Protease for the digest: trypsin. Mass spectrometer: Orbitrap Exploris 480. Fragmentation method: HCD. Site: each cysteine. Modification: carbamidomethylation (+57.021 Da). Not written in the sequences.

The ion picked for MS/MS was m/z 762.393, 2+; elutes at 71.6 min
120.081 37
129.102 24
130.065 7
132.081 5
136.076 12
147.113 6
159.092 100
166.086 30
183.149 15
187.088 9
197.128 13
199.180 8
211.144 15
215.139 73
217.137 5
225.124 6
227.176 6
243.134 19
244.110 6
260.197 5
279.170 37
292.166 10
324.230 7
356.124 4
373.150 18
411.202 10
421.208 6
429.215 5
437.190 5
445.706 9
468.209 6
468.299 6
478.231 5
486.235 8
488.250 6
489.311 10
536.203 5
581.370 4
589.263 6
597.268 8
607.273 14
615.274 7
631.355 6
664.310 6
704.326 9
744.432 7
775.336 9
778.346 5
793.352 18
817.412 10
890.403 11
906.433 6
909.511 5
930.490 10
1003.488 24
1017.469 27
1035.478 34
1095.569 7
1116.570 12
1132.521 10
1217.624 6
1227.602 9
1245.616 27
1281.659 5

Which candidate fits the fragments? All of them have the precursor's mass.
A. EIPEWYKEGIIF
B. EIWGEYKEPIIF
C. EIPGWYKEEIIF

The peptide is EIWGEYKEPIIF (B).

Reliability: confident, 99%
What each peak is:
y1 166.086
y2 279.170
y4 489.311
y7 909.511
y9 1095.569
y10 1281.659
b2 243.134
b3 429.215
b4 486.235
b5 615.274
b6 778.346
b7 906.433
b8 1035.478
b9 1132.521
b10 1245.616
b2-H2O 225.124
b3-H2O 411.202
b5-H2O 597.268
b8-H2O 1017.469
b10-H2O 1227.602
a2 215.139
a10 1217.624
internal-PI-CO 183.149
internal-II-CO 199.180
internal-PI 211.144
internal-II 227.176
internal-WG 244.110
internal-YK 292.166
internal-PII 324.230
internal-WGE 373.150
internal-EYK 421.208
internal-GEYK 478.231
immonium F 120.081
immonium Y 136.076
immonium W 159.092